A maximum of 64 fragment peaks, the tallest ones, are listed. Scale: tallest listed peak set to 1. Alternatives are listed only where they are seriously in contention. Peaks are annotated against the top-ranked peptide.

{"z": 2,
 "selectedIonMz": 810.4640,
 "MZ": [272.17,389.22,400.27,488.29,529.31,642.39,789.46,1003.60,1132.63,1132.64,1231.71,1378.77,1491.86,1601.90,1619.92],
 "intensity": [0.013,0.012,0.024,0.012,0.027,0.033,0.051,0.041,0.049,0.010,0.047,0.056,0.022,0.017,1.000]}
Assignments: 272.17 y2, 400.27 y3, 529.31 y4, 642.39 y5, 789.46 y6, 1003.60 y7, 1132.63 y8, 1231.71 y9, 1378.77 y10, 1491.86 y11, 389.22 b4, 488.29 b5, 1619.92 prec
Proposed sequence: GALFVEK[hydroxyisobutyryl]FIEKPR (0.90)
PTMs: hydroxyisobutyrylation on K7 | Elemental formula: C77H122N18O20 | Monoisotopic mass: 1618.9083 Da | Error: +3.2 ppm | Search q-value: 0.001

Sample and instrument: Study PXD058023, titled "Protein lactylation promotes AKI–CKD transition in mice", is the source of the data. Sample: Mus musculus. Digestion: trypsin. Spectra were acquired on timsTOF Pro. Fragment m/z values are singly charged equivalents where a charge could be assigned, and as recorded otherwise.